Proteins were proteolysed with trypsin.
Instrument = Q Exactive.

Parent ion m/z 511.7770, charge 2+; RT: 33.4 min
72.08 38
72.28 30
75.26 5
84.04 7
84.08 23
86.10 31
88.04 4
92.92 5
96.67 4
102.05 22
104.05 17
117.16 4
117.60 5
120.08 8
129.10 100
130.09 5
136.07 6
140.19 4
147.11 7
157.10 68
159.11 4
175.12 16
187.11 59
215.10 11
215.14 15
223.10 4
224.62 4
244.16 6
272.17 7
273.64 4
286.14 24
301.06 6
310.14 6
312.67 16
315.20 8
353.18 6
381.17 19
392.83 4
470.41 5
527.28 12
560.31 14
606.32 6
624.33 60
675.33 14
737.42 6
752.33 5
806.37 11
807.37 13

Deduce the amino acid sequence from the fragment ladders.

Neutral mass 1021.539 Da (precursor m/z 511.7770, 2+).

y series from the C-terminal end, starting value H2O + H+ (19.018):
y1 147.11: +128.09 = K
y2 244.16: +97.05 = P
y3 315.20: +71.04 = A
y5 527.28: +212.08 = a gap that may be D + P (this step gives no order)
y6 624.33: +97.05 = P
y7 737.42: +113.09 = L/I
From the last y ion to the intact peptide (MH+): 285.13 = a gap that may be E + R (this step gives no order)

b ions, from the N-terminus, starting at a proton (1.007):
b? 157.10: +156.09 = a gap that may be R, or G + V (this step gives no order)
b? 286.14: +129.04 = E

What the steps support is [156.09 Da]ELP[212.08 Da]APK; they leave the rest open. Read L as L or I.

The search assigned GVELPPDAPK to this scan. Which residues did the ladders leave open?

GV weighs 156.090, for the gap of 156.09.
PD weighs 212.080, for the gap of 212.08.
Its calculated mass is 1021.544 Da, and the precursor gives 1021.539.

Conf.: 99%
Assignments:
mz,ion
147.11,y1
244.16,y2
315.20,y3
527.28,y5
624.33,y6
312.67,y6++
737.42,y7
157.10,b2
286.14,b3
130.09,y1-NH3
606.32,y6-H2O
129.10,a2
310.14,internal PPD
381.17,internal PPDA
72.08,Imm-V
84.04,Imm-E-H2O
84.08,Imm-K-NH3
86.10,Imm-L/I
88.04,Imm-D
102.05,Imm-E